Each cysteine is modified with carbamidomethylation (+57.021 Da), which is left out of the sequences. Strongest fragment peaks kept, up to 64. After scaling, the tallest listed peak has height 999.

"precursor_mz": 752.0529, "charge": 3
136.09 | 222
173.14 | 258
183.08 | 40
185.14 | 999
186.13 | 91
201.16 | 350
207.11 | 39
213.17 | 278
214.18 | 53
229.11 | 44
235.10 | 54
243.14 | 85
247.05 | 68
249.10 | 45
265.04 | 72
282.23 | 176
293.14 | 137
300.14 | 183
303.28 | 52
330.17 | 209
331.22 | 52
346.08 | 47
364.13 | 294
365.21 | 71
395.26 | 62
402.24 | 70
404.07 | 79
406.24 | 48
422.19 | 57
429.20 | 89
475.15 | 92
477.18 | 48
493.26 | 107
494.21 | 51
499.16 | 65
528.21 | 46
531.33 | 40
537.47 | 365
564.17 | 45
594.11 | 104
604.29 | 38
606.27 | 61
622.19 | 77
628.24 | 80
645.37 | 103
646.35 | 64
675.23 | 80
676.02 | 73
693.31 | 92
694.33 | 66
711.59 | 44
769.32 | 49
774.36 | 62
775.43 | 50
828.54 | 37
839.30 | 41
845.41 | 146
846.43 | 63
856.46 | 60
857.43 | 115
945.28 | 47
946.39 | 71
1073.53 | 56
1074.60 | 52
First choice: VISLEYEAYLPMAENEVRK (99%)
Mods: none | Chemical formula: C101H160N24O32S | Precursor error: +0.8 ppm | Cleavages seen: 11 of 18 | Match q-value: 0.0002 | Neutral mass: 2253.137 Da | Order taken from the database: V1-I2, L4-A8, P11-M12, R18-K19
Labelled peaks:
a2	185.14
y9++	537.47
b2	213.17
imm. Y	136.09
b3	300.14
b3-H2O	282.23
y7	845.41
y10++	594.11
y5	645.37
y11++	675.23
y3	402.24
y7 iso1	846.43
b4-H2O	395.26
y6	774.36
y9	1073.53
y2	303.28
y4	531.33

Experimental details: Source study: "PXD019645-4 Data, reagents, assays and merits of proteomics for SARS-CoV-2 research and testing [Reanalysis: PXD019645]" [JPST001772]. Enzyme: trypsin. The mass spectrometer used for acquisition was Orbitrap Fusion Lumos. The fragment scans are low resolution (about ±0.5 m/z).